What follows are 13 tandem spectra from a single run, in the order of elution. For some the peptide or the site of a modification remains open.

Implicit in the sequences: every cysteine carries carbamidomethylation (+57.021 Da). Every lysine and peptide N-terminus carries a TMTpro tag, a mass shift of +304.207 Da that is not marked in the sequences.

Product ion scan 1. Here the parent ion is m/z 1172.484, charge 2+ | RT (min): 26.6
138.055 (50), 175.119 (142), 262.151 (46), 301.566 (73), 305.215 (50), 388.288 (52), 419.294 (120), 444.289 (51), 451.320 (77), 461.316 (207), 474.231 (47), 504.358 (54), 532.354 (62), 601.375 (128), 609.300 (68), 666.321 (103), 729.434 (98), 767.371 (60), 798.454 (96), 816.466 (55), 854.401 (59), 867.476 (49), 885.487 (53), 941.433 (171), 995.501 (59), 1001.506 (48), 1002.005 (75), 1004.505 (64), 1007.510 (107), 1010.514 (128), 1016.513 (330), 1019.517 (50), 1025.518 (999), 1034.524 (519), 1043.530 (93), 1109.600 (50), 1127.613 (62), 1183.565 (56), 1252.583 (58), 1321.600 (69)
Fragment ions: {"175.119": "y1", "262.151": "y2", "305.215": "cleaved tag", "461.316": "b1", "504.358": "a2", "532.354": "b2", "601.375": "b3-H3PO4", "609.300": "y5", "666.321": "y6", "729.434": "b4-H3PO4", "767.371": "y7", "854.401": "y8", "941.433": "y9", "1183.565": "y11", "1252.583": "y12-H3PO4"}
Best match: RAS[+79.9663]QS[+79.9663]S[+79.9663]LESSTGPSYSR
Match probability: 98%
Mods: phosphorylation on S3, phosphorylation on S5 and phosphorylation on S6 | Monoisotopic mass: 2342.9507 Da | Explained intensity: 29% | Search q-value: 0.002 | Protein: Regulating synaptic membrane exocytosis protein 2 (Rims2, Q9EQZ7) | Species: Mus musculus

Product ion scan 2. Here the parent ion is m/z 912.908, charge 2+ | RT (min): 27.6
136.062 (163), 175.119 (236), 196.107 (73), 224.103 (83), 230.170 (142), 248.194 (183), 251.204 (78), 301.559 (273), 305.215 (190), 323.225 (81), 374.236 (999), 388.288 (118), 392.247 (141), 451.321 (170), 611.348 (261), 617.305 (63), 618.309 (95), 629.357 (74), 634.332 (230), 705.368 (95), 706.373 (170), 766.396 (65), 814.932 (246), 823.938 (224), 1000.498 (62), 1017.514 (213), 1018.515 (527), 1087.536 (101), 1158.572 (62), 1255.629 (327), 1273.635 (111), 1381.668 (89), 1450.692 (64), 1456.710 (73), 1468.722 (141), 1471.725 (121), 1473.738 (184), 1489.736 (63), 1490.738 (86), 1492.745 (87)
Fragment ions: {"175.119": "y1", "305.215": "cleaved tag", "617.305": "y5-NH3", "618.309": "y5-NH3 isotope", "634.332": "y5", "705.368": "y6", "706.373": "y6 isotope", "1000.498": "y9-NH3", "1017.514": "y9", "1018.515": "y9 isotope"}
Best match: S[+79.9663]PAS[+79.9663]PSQAPYAQR at M+1
Match probability: 65%
Not ruled out: SPAS[+79.9663]PS[+79.9663]QAPYAQR at M+1 (15%); S[+79.9663]PASPS[+79.9663]QAPYAQR at M+1 (5%)
Same sequence; the site is what is uncertain.
Protein: Cytoplasmic polyadenylation element-binding protein 3 (Cpeb3, Q7TN99) | Species: Mus musculus

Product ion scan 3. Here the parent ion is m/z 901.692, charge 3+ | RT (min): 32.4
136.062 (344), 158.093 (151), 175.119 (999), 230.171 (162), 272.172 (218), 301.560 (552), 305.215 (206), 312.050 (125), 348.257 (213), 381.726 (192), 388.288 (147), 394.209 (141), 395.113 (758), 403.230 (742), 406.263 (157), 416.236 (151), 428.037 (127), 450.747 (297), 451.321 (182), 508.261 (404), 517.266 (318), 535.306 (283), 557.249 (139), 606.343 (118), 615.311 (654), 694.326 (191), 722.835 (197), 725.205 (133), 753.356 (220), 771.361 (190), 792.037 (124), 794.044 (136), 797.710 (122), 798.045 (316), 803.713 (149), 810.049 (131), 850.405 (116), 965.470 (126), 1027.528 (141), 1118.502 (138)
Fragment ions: {"158.093": "y1-NH3", "175.119": "y1", "305.215": "cleaved tag", "381.726": "b4++", "403.230": "y3", "406.263": "b1", "416.236": "b5-H3PO4++", "535.306": "b2", "557.249": "b7-H3PO4++", "606.343": "b3", "615.311": "y5", "771.361": "y7-H3PO4", "965.470": "y9-H3PO4"}
Best match: TEARS[+79.9663]S[+79.9663]DEENGPPSS[+79.9663]PDLDR
Match probability: 85%
Not ruled out: TEARS[+79.9663]S[+79.9663]DEENGPPS[+79.9663]SPDLDR (10%)
Same sequence; the site is what is uncertain.
Mods: phosphorylation on S5, phosphorylation on S6 and phosphorylation on S15 | Monoisotopic mass: 2702.0472 Da | Explained intensity: 40% | Protein: Proline-rich AKT1 substrate 1 (Akt1s1, Q9D1F4) | Species: Mus musculus

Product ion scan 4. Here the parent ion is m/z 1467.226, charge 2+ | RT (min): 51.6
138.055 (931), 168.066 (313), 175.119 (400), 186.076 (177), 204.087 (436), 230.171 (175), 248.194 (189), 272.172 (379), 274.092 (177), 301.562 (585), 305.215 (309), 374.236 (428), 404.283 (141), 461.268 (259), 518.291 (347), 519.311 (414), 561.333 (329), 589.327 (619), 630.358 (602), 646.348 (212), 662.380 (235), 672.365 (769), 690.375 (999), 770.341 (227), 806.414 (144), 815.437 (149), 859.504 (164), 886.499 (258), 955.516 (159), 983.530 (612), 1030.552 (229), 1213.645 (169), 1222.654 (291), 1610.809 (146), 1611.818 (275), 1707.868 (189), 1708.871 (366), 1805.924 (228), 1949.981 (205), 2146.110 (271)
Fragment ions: {"175.119": "y1", "305.215": "cleaved tag", "461.268": "b2-H3PO4", "518.291": "b3-H3PO4", "589.327": "b4-H3PO4", "630.358": "y6", "690.375": "b5-H3PO4", "770.341": "b5-H2O", "815.437": "y8", "886.499": "b7-H3PO4", "983.530": "y10", "1030.552": "b9-H3PO4", "1610.809": "y17", "1611.818": "y17 isotope", "1707.868": "y18", "1708.871": "y18 isotope"}
Best match: S[+79.9663]SGATPVSGPPPPSASSTPAGQPTAVSR at M+1
Match probability: 80%
Not ruled out: SS[+79.9663]GATPVSGPPPPSASSTPAGQPTAVSR at M+1 (5%)
Same sequence; the site is what is uncertain.
Protein: SRC kinase signaling inhibitor 1 (Srcin1, Q9QWI6) | Species: Mus musculus

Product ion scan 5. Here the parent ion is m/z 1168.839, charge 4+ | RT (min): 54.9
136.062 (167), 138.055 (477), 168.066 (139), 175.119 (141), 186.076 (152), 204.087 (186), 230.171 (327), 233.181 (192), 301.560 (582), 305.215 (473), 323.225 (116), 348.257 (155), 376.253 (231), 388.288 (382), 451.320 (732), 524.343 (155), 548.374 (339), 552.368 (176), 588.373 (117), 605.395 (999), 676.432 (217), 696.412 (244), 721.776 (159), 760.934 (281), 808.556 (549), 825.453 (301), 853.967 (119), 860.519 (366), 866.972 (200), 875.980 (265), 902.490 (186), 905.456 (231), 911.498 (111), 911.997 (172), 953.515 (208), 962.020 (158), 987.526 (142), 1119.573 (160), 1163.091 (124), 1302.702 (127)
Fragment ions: {"305.215": "cleaved tag", "348.257": "a1", "376.253": "b1", "451.320": "y1", "524.343": "b5++", "588.373": "b6++", "605.395": "y3", "676.432": "y4", "696.412": "b8++", "760.934": "b9++", "808.556": "b2", "825.453": "b10++", "860.519": "y6", "866.972": "b11-H2O++", "875.980": "b11++", "902.490": "b12-H2O++", "911.498": "b12++", "911.997": "b12++ isotope", "953.515": "b13-NH3++", "962.020": "b13++"}
Best match: AKPAAQSEEETATSPAASPTPQSAERS[+79.9663]PSQEPSAPGK at M+2
Match probability: 20%
Not ruled out: AKPAAQSEEETATSPAAS[+79.9663]PTPQSAERSPSQEPSAPGK at M+2 (20%); AKPAAQSEEETATS[+79.9663]PAASPTPQSAERSPSQ[+0.9840]EPSAPGK at M+1 (10%); AKPAAQSEEETATSPAASPT[+79.9663]PQSAERSPSQEPSAPGK at M+2 (10%)

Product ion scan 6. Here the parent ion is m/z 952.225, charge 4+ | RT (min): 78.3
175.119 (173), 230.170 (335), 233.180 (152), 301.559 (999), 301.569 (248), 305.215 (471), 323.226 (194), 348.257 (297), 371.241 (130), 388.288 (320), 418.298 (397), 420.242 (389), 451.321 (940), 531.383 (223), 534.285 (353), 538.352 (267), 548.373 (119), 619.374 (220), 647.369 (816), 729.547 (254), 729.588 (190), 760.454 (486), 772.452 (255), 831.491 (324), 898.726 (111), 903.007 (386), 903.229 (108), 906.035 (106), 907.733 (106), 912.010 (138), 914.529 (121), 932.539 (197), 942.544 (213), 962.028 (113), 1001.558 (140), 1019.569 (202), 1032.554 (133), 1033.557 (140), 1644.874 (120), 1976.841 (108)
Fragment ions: {"305.215": "cleaved tag", "420.242": "b1", "451.321": "y1", "534.285": "b2", "619.374": "a3", "647.369": "b3", "760.454": "b4", "831.491": "b5", "914.529": "b6-H2O", "932.539": "b6", "1001.558": "b7-H2O", "1019.569": "b7"}
Best match: DNIIATSPVDS[+79.9663]NHQQATLLSHTSSS[+79.9663]QRK at M+2
Match probability: 10%
Not ruled out: DNIIATSPVDSNHQQATLLS[+79.9663]HTSSS[+79.9663]QRK at M+2 (5%); DNIIATSPVDS[+79.9663]NHQQATLLS[+79.9663]HTSSSQRK at M+2 (5%); DNIIATSPVDSNHQQATLLSHTSS[+79.9663]S[+79.9663]QRK at M+2 (5%)
Same sequence; the site is what is uncertain.

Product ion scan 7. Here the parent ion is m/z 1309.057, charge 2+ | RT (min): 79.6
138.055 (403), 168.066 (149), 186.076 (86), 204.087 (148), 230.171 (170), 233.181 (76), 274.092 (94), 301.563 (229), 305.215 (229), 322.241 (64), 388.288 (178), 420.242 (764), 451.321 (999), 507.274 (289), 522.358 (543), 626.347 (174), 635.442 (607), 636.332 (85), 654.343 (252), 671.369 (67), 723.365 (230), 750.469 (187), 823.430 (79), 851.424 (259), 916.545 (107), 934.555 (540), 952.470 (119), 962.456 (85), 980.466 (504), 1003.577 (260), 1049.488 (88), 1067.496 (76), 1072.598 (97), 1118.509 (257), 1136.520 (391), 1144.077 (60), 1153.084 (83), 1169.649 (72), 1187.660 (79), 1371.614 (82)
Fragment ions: {"305.215": "cleaved tag", "420.242": "b1", "451.321": "y1", "507.274": "b2", "522.358": "y2", "626.347": "a3", "635.442": "y3", "636.332": "b3-H2O", "654.343": "b3", "723.365": "b4-H3PO4", "750.469": "y4", "851.424": "b5-H3PO4", "916.545": "y6-H2O", "934.555": "y6", "980.466": "b6-H3PO4", "1003.577": "y7-H3PO4", "1067.496": "b7-H3PO4", "1187.660": "y9-H3PO4"}
Best match: DSFS[+79.9663]QESS[+79.9663]PSS[+79.9663]PSDLAK
Match probability: 90%
Mods: phosphorylation on S4, phosphorylation on S8 and phosphorylation on S11 | Monoisotopic mass: 2616.0932 Da | Explained intensity: 67% | Protein: Protein piccolo (Pclo, Q9QYX7) | Species: Mus musculus

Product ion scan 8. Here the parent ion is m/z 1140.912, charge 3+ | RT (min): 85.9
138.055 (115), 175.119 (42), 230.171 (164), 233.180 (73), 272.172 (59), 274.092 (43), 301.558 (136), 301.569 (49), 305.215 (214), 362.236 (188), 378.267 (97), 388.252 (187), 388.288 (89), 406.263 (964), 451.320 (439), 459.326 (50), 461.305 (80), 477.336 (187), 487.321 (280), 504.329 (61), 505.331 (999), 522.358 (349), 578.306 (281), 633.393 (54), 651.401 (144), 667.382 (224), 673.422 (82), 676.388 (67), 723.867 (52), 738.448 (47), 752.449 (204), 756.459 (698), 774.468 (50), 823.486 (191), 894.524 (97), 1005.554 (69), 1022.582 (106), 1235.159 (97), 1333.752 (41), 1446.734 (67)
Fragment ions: {"305.215": "cleaved tag", "378.267": "a1", "406.263": "b1", "451.320": "y1", "477.336": "a2", "487.321": "b2-H2O", "505.331": "b2", "522.358": "y2", "633.393": "y3-H2O", "651.401": "y3", "673.422": "b4", "676.388": "b11-H3PO4++", "752.449": "y4", "756.459": "b5-H2O", "774.468": "b5", "823.486": "y5", "894.524": "y6", "1005.554": "y7-NH3", "1022.582": "y7"}
Best match: TVPATPPRTGS[+79.9663]PLTVAT[+79.9663]GNDQAATEAK at M+1
Match probability: 40%
Not ruled out: TVPATPPRTGS[+79.9663]PLT[+79.9663]VATGNDQAATEAK at M+1 (30%); TVPATPPRT[+79.9663]GSPLTVAT[+79.9663]GNDQAATEAK at M+1 (5%); TVPATPPRT[+79.9663]GSPLT[+79.9663]VATGNDQAATEAK at M+1 (5%)
Same sequence; the site is what is uncertain.

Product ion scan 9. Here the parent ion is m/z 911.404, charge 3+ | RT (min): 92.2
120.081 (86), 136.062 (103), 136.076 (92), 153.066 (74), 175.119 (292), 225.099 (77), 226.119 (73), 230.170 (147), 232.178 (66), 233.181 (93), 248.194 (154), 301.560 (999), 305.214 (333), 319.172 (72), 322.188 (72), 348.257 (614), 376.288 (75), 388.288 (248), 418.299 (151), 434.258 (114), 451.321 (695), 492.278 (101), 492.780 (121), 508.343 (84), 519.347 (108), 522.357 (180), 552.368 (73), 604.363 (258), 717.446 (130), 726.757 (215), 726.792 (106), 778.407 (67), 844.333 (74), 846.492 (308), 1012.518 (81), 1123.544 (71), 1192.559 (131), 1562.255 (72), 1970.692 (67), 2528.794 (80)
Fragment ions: {"120.081": "imm(F)", "175.119": "y1", "305.214": "cleaved tag", "418.299": "b1", "492.278": "b6++", "492.780": "b6++ isotope", "604.363": "b3", "717.446": "b4", "778.407": "y8", "846.492": "b5", "1123.544": "y11-H3PO4"}
Best match: LADLEHS[+79.9663]SGESS[+79.9663]FESTGTGLSR at M+1
Match probability: 25%
Not ruled out: LADLEHSSGES[+79.9663]S[+79.9663]FESTGTGLSR at M+1 (25%); LADLEHSS[+79.9663]GESS[+79.9663]FESTGTGLSR at M+1 (15%); LADLEHS[+79.9663]SGES[+79.9663]SFESTGTGLSR at M+1 (5%)
Same sequence; the site is what is uncertain.

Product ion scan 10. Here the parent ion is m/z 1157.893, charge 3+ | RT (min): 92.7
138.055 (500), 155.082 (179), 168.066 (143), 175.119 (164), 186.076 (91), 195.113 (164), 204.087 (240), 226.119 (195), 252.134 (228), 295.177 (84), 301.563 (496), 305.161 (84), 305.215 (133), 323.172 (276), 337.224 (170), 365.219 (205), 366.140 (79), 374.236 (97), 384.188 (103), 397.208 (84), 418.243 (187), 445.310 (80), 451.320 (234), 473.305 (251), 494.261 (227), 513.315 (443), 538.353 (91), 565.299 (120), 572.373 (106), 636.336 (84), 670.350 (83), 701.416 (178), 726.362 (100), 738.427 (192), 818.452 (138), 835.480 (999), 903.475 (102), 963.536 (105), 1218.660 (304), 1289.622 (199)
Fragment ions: {"155.082": "internal PG", "175.119": "y1", "195.113": "internal PP", "226.119": "internal QP", "252.134": "internal PPG", "305.215": "cleaved tag", "323.172": "internal QPP", "365.219": "internal PPGL", "384.188": "internal PSAQ", "397.208": "internal PGLE", "418.243": "y7++", "473.305": "b2-H3PO4", "494.261": "internal PPGLE", "513.315": "y4", "565.299": "internal PPGLEA", "572.373": "b3-H3PO4", "670.350": "b3", "701.416": "b4-H3PO4", "738.427": "y6", "818.452": "y7-NH3", "835.480": "y7", "903.475": "b6-H3PO4", "963.536": "y8", "1218.660": "y11", "1289.622": "b9-H3PO4"}
Best match: S[+79.9663]VVESDQEEPPGLEAAETPSAQPPQPLQR at M+1
Match probability: 90%
Mods: phosphorylation on S1 | Monoisotopic mass: 3469.6575 Da | Explained intensity: 68% | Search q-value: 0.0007 | Protein: Serine/threonine-protein kinase WNK2 (Wnk2, Q3UH66) | Species: Mus musculus

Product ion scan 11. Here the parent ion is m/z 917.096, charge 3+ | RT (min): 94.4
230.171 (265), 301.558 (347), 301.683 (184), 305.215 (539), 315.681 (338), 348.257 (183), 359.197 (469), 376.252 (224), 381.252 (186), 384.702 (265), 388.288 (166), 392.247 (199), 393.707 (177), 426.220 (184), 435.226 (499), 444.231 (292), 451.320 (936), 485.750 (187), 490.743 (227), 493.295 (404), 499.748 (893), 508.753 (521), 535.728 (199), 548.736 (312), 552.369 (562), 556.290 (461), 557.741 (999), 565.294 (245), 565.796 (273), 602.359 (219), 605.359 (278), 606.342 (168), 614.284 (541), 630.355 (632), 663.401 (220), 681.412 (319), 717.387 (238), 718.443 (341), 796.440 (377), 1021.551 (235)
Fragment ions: {"305.215": "cleaved tag", "315.681": "b3++", "359.197": "b4++", "392.247": "b1", "393.707": "b5-H3PO4++", "444.231": "b6-H3PO4++", "451.320": "y1", "493.295": "b2", "508.753": "b7-H3PO4++", "548.736": "b7-H2O++", "552.369": "y2", "557.741": "b7++", "565.294": "b8-H3PO4++", "565.796": "b8-H3PO4++ isotope", "602.359": "a3", "614.284": "b8++", "630.355": "b3", "663.401": "y3-H2O", "681.412": "y3", "717.387": "b4", "796.440": "y4", "1021.551": "y7-H3PO4"}
Best match: STHSS[+79.9663]TELLASMGS[+79.9663]VDETK at M+1
Match probability: 70%
Not ruled out: STHSS[+79.9663]TELLAS[+79.9663]MGSVDETK at M+1 (15%); STHSST[+79.9663]ELLASMGS[+79.9663]VDETK at M+1 (10%)
Same sequence; the site is what is uncertain.
Protein: BTB/POZ domain-containing protein 8 (Btbd8, D3YUB6) | Species: Mus musculus

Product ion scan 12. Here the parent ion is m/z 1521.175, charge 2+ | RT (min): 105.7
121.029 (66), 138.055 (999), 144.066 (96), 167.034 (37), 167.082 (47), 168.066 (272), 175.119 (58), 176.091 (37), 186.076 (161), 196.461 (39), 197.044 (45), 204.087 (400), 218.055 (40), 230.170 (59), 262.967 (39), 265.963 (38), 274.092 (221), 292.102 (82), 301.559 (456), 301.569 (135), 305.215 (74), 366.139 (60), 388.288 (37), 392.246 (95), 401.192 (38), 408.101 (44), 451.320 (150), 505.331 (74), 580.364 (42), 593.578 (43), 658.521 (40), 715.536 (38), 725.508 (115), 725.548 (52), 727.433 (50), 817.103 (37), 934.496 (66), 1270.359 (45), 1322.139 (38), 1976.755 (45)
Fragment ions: {"305.215": "cleaved tag", "392.246": "b1", "451.320": "y1", "505.331": "b2", "580.364": "y2", "727.433": "y3"}
Best match: SLS[+79.9663]SGFS[+79.9663]PEEAQQQDEEFEK at M+1
Match probability: 40%
Not ruled out: SLSS[+79.9663]GFS[+79.9663]PEEAQQQDEEFEK at M+1 (35%); SLS[+79.9663]S[+79.9663]GFSPEEAQQQDEEFEK at M+1 (5%)
Same sequence; the site is what is uncertain.

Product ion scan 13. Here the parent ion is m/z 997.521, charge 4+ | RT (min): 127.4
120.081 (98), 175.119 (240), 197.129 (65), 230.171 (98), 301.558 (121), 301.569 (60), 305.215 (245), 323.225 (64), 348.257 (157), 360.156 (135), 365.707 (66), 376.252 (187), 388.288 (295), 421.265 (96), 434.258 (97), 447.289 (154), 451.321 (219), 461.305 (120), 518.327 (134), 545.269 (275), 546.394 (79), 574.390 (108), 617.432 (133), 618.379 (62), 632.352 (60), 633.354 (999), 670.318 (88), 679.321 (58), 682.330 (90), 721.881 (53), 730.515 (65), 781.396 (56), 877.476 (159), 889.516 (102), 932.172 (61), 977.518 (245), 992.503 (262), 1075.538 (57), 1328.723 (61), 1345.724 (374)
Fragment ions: {"120.081": "imm(F)", "175.119": "y1", "197.129": "internal PV", "305.215": "cleaved tag", "348.257": "a1", "360.156": "y3-NH3", "376.252": "b1", "447.289": "b2", "518.327": "b3", "545.269": "y5", "546.394": "internal IK", "617.432": "internal AIK", "633.354": "b4", "682.330": "y6", "730.515": "internal IAIK", "781.396": "y7", "877.476": "b6", "889.516": "y14++", "977.518": "y9", "992.503": "b7", "1075.538": "b8-H3PO4", "1345.724": "y13"}
Best match: AAADPFDT[+79.9663]SS[+79.9663]GSVQLIAIKPSALPVVHPASDR at M+1
Match probability: 15%
Not ruled out: AAADPFDTSS[+79.9663]GS[+79.9663]VQLIAIKPSALPVVHPASDR at M+1 (15%); AAADPFDT[+79.9663]S[+79.9663]SGSVQLIAIKPSALPVVHPASDR at M+1 (15%); AAADPFDT[+79.9663]SSGS[+79.9663]VQLIAIKPSALPVVHPASDR at M+1 (15%)
Same sequence; the site is what is uncertain.

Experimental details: Derived from Mus musculus. Brains lysed, digested, labeled with 16 TMT tags and pooled; basic pH RP fractionation, 95% phosphopeptide enrichment and 5% whole proteome; nano-LC 2.5 h (proteome) or 4 h (phospho) gradient on Q Exactive HF. Experimental condition: material: brain. Digestion of the proteins employed trypsin. Instrument and fragmentation method: Q Exactive HF, HCD.